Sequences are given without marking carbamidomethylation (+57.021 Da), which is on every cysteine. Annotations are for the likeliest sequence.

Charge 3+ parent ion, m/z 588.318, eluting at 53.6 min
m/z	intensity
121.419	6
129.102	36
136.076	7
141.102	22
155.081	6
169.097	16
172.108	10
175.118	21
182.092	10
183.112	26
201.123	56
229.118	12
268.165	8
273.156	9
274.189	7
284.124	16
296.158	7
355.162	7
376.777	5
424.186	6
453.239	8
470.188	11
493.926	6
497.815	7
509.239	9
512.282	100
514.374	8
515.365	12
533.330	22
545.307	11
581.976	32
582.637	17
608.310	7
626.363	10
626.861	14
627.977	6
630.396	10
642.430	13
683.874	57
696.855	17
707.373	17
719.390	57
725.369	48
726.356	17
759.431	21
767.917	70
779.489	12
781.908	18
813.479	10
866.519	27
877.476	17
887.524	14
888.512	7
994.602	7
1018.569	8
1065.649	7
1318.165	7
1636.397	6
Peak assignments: 175.118 is y1+ +R, 514.374 is y4+ +LLL, 642.430 is y5+ +Q, 779.489 is y6+ +H, 866.519 is y7+ +S, 994.602 is y8+ +K, 497.815 is y8++, 1065.649 is y9+ +A, 533.330 is y9++, 626.363 is y11++ +AD, 683.874 is y12++ +D, 719.390 is y13++ +A, 767.917 is y14++ +P, 512.282 is y14+++, 545.307 is y15+++ +V, 229.118 is b2+ +EV, 201.123 is a2+, 582.637 is parent-NH3+++, 268.165 is int. VPA, 284.124 is int. PAD, 355.162 is int. PADA, 470.188 is int. PADAD, 626.861 is y11++ isotope
Rank 1: EVPADADAKSHQLLLR (very strong, 99%)
Bond coverage: 12 of 15 | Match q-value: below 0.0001 | From protein: Proline--tRNA ligase (proS, A0ABN3Z888) | Observed mass: 1761.932 Da
Likely interfering peptide: QAIGSTDAMKEDLKVR [z=3] - 274.189 is y2+, 515.365 is y4+, 630.396 is y5+, 759.431 is y6+, 887.524 is y7+, 1018.569 is y8+

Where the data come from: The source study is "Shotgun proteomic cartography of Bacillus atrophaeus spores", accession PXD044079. Material from Bacillus atrophaeus ATCC 9372 was analysed. Experimental condition: strain: ATCC 9372; material: spores; extract: SDS-PAGE single band, trypsin digest. Digest: trypsin. Acquisition instrument: Q Exactive HF.